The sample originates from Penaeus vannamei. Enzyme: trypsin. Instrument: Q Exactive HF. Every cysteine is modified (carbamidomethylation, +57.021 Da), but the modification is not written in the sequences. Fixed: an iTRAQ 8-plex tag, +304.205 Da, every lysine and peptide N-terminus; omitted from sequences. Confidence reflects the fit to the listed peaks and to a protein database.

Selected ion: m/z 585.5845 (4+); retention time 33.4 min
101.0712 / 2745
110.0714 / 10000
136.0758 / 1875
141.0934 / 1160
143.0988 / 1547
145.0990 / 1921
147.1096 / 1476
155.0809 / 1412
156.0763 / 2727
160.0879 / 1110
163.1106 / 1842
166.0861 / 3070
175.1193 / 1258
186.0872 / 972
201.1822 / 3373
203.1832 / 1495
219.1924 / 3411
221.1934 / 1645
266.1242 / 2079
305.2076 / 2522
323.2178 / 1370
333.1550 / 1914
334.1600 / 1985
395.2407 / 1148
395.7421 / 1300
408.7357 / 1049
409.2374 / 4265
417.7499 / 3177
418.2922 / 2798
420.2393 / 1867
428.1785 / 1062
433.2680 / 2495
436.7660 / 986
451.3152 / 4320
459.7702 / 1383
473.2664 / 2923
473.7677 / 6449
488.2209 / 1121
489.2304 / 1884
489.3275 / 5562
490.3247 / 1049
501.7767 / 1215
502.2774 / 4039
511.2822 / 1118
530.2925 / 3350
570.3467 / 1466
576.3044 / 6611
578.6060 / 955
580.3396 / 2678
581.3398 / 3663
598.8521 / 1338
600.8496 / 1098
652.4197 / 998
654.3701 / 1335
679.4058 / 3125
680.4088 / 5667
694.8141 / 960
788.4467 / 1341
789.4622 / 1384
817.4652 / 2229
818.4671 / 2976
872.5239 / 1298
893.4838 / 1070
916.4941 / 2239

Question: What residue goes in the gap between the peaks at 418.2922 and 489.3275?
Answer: gap=71.0353; residue=alanine (A); residue mass=71.0371

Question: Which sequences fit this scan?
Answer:
1) LAPSDQVQGPGIGINKH (prob. 0.99)

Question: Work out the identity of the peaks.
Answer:
| m/z | ion |
|---|---|
| 101.07 | imm Q |
| 110.07 | imm H |
| 156.08 | y1 |
| 418.29 | b1 |
| 428.18 | int PSDQ |
| 436.77 | y5(2+) |
| 489.33 | b2 |
| 570.35 | y8(2+) |
| 581.34 | precursor-NH3(4+) |
| 598.85 | y9(2+) |
| 654.37 | y10-NH3(2+) |
| 788.45 | b5 |
| 872.52 | y5 |
| 916.49 | b6 |

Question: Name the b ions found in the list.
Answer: b1, b2, b5 and b6.

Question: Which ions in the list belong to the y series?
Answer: y1, y5, y8 and y9.

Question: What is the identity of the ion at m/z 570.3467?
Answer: The identity of the m/z 570.3467 peak is y8(2+): the last 8 residues (PGIGINKH), charge 2+.

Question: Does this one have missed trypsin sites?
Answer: 1: after K16.